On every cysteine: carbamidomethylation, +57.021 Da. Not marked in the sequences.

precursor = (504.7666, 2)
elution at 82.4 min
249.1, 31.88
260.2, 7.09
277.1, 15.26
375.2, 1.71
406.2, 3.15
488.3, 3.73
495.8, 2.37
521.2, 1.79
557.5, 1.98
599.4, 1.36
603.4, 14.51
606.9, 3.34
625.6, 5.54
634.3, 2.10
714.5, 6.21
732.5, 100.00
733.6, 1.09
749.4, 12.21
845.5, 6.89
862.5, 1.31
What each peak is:
249.1,a2
260.2,y2
277.1,b2
375.2,y3
406.2,b3
488.3,y4
495.8,parent-18^2+
521.2,b4
603.4,y5
634.3,b5
714.5,y6-18
732.5,y6
733.6,y6 13C
749.4,b6
845.5,y7
862.5,b7
Putative peptide: YLEDIDLK (0.99)
Modifications: none
Monoisotopic mass: 1007.5175 Da
Explained intensity: 95%
Cleavages seen: 7 of 7
Organism: Staphylococcus aureus

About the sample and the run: Organism(s): Staphylococcus aureus subsp. aureus str. Newman. Proteins were cut into peptides with trypsin. Peptide fragmentation: CID. Fragments were measured at unit resolution, so match them within 0.5 m/z.